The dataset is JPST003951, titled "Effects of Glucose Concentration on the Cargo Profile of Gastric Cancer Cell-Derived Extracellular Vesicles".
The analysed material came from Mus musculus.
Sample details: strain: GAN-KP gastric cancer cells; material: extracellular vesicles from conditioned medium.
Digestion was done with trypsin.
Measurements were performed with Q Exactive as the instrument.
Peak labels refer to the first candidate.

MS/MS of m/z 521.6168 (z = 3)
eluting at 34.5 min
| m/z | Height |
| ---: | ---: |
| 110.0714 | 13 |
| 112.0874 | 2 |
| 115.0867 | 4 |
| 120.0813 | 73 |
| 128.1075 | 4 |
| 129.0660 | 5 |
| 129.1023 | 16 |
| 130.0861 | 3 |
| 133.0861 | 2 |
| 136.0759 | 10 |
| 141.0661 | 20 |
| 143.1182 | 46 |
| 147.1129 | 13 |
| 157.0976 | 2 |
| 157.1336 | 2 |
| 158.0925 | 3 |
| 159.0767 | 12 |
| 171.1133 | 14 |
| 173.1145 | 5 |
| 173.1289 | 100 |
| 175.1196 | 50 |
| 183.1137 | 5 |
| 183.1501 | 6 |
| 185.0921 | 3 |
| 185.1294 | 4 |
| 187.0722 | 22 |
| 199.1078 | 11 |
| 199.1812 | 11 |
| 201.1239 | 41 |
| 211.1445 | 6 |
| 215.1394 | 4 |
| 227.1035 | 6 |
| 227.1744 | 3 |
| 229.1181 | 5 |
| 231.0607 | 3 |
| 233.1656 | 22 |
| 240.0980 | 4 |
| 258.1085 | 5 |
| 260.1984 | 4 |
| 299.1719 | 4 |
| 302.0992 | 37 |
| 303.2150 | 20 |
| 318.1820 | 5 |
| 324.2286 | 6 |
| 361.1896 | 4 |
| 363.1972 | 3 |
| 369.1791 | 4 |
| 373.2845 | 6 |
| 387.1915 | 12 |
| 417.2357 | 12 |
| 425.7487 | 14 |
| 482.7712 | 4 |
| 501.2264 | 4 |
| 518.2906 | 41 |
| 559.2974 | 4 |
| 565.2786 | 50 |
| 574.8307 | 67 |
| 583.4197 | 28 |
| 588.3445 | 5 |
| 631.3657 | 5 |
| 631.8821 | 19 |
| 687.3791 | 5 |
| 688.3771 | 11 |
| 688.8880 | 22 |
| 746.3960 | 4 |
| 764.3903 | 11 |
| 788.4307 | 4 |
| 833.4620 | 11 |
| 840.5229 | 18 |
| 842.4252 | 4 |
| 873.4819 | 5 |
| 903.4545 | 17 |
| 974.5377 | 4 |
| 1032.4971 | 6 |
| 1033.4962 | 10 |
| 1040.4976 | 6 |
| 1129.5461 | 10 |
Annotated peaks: y1 at 175.1196, y7^2+ at 425.7487, y8^2+ at 482.7712, y9^2+ at 518.2906, y10^2+ at 574.8307, y12^2+ at 688.8880, y13^2+ at 746.3960, b2 at 187.0722, b3 at 302.0992, y1-NH3 at 158.0925, y7-NH3 at 833.4620, y7-NH3^2+ at 417.2357, a2 at 159.0767, int(LAN) at 299.1719, Imm-R-NH3 at 112.0874
Proposed peptide: ADDILANPPRLPDR - 99%
Modifications: none
Monoisotopic mass: 1561.8213 Da
Share of listed intensity explained: 29%
Neutral mass: 1561.829 Da
Stretches of unproven order: P8-D13